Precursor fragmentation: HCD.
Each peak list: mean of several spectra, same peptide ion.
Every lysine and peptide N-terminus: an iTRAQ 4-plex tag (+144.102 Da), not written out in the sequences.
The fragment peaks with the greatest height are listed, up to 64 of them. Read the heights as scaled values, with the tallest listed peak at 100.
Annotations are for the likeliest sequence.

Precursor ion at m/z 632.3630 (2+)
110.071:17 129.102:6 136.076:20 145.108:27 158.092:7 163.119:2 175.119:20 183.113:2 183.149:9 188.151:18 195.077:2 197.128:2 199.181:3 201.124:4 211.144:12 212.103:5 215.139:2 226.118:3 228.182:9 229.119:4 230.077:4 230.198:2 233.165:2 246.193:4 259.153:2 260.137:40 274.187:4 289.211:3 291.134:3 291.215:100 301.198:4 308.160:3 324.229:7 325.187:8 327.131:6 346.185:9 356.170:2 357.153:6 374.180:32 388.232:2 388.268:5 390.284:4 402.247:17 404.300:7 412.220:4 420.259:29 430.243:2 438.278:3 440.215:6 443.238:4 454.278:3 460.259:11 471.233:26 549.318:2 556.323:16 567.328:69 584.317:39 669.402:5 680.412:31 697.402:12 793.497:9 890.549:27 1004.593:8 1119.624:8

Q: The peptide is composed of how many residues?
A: Residues: 8.

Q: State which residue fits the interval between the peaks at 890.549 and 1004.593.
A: A residue mass of 114.043, that of asparagine (N), matches the observed gap of 114.044.

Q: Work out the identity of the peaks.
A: 291.22: y1, 420.26: y2, 567.33: y3, 680.41: y4, 793.50: y5, 890.55: y6, 1004.59: y7, 260.14: b1, 374.18: b2, 471.23: b3, 584.32: b4, 697.40: b5, 274.19: y1-NH3, 402.25: y2-H2O, 549.32: y3-H2O, 356.17: b2-H2O, 357.15: b2-NH3, 346.19: a2, 443.24: a3, 556.32: a4, 669.40: a5, 183.15: internal PL-CO, 211.14: internal PL, 212.10: internal NP, 324.23: internal PLI, 325.19: internal NPL, 438.28: internal NPLI, 145.11: whole tag

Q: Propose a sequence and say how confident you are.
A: DNPLIFEK
Posterior probability: 0.99

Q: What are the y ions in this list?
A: y1, y2, y3, y4, y5, y6 and y7.

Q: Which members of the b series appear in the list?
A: b1, b2, b3, b4 and b5.